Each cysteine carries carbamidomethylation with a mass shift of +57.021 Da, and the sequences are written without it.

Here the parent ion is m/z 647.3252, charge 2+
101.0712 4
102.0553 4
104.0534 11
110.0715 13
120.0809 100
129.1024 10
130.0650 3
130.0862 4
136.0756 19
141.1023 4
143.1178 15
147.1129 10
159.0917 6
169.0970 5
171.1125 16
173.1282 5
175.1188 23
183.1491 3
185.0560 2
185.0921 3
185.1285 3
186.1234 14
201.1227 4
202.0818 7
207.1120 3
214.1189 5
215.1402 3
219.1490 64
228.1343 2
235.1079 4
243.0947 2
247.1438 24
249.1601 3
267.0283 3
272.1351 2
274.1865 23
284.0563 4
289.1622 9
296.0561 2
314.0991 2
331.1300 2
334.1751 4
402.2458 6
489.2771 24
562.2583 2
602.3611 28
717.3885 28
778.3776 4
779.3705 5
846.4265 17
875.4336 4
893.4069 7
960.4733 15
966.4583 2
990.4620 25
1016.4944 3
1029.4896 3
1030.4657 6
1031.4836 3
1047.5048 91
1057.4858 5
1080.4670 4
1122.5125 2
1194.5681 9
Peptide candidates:
* VFSNEDLSLNR (prob. 99%)
Calculated monoisotopic mass: 1292.6361 Da
Explained intensity: 65%
Cleavages seen: 10 of 10
Species: Danio rerio
Observed mass: 1292.636 Da
Residues the ladder does not order: none
Interpreted peaks: 175.1188 -> y1 +R, 289.1622 -> y2 +N, 402.2458 -> y3 +L, 489.2771 -> y4 +S, 602.3611 -> y5 +L, 717.3885 -> y6 +D, 846.4265 -> y7 +E, 960.4733 -> y8 +N, 1047.5048 -> y9 +S, 1194.5681 -> y10 +F, 247.1438 -> b2 +VF, 334.1751 -> b3 +S, 272.1351 -> y2-NH3, 1029.4896 -> y9-H2O, 219.1490 -> a2, 173.1282 -> internal LS-CO, 201.1227 -> internal LS, 202.0818 -> internal SN, 207.1120 -> internal FS-CO, 228.1343 -> internal LN, 235.1079 -> internal FS, 102.0553 -> imm E, 120.0809 -> imm F

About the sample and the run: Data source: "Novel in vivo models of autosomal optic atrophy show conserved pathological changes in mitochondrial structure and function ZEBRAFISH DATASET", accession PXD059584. The sample originates from Danio rerio. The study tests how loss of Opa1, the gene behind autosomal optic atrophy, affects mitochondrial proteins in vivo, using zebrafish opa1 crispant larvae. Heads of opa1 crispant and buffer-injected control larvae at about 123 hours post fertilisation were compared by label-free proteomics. Sample conditions: material: larval heads. Digestion was done with trypsin. Tandem mass spectra were obtained on Q Exactive. Peaks come from MaxQuant's processed lists, in which most multiply charged fragments are given as 1+.